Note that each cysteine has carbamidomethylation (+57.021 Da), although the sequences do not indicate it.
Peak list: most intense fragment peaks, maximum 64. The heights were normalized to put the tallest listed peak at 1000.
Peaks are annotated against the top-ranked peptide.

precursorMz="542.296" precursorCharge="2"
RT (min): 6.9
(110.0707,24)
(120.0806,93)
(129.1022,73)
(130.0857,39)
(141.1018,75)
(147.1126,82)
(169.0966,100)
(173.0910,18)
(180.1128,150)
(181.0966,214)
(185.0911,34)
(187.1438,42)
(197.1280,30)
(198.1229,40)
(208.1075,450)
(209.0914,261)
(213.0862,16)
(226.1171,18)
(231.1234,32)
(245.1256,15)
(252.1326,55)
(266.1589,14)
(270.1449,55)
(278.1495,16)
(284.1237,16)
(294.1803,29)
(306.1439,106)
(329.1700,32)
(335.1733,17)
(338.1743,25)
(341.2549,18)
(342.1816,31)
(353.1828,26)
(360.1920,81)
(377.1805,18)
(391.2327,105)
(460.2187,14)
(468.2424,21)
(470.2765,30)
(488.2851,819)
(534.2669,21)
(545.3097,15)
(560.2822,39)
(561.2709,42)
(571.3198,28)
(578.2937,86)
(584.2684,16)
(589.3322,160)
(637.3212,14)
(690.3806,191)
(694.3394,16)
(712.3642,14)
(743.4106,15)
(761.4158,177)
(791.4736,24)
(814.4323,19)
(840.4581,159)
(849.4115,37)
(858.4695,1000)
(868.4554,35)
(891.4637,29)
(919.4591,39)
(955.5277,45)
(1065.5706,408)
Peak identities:
| m/z | ion |
|---|---|
| 147.1126 | y1 +K |
| 294.1803 | y2 +F |
| 391.2327 | y3 +P |
| 488.2851 | y4 +P |
| 589.3322 | y5 +T |
| 690.3806 | y6 +T |
| 761.4158 | y7 +A |
| 858.4695 | y8 +P |
| 955.5277 | y9 +P |
| 226.1171 | b2 +QP |
| 129.1022 | y1-H2O |
| 130.0857 | y1-NH3 |
| 470.2765 | y4-H2O |
| 571.3198 | y5-H2O |
| 743.4106 | y7-H2O |
| 840.4581 | y8-H2O |
| 208.1075 | b2-H2O |
| 209.0914 | b2-NH3 |
| 306.1439 | b3-NH3 |
| 377.1805 | b4-NH3 |
| 578.2937 | b6-H2O |
| 919.4591 | b9-H2O |
| 198.1229 | a2 |
| 141.1018 | int PA-CO |
| 169.0966 | int PA |
| 173.0910 | int AT |
| 245.1256 | int PF |
| 252.1326 | int PAT-H2O |
| 270.1449 | int PAT |
| 342.1816 | int PPF |
| 468.2424 | int PPATT |
| 120.0806 | Imm-F |
Candidates, best first:
1. QPPATTPPFK (0.99)
Calculated mass: 1082.5760 Da
Explained intensity: 74%
Bond coverage: 9 of 9
Precursor neutral mass: 1082.577 Da
Order not shown by the fragments: none

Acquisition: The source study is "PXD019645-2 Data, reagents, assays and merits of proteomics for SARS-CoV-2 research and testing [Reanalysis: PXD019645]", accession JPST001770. Protease for the digest: trypsin. Tandem mass spectra were obtained on Orbitrap Fusion Lumos.